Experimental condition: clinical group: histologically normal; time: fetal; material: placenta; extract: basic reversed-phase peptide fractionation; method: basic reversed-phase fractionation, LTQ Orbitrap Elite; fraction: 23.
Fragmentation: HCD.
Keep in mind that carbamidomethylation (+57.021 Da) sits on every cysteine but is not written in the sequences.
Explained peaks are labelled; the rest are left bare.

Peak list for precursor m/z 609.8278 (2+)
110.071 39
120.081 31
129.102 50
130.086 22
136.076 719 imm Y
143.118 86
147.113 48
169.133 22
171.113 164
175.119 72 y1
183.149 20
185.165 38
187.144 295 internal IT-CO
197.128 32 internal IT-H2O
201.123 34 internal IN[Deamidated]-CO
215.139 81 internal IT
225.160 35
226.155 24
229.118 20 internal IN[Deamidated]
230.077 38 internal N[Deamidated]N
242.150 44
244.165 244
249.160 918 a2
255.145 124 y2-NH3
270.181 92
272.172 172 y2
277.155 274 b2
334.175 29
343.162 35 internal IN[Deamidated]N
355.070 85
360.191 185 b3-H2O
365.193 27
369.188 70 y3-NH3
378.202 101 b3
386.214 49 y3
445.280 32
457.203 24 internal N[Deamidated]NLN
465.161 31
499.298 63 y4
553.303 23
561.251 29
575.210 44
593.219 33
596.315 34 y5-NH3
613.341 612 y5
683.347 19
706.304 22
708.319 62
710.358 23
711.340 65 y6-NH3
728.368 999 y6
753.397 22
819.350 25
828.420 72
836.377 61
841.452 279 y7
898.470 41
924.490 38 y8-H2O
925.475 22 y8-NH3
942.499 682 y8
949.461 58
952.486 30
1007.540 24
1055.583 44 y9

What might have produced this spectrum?
YITIN[Deamidated]NLNPR
Confidence: almost certain

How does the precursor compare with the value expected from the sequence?
The m/z calculates to 609.8275, so the error is +0.5 ppm.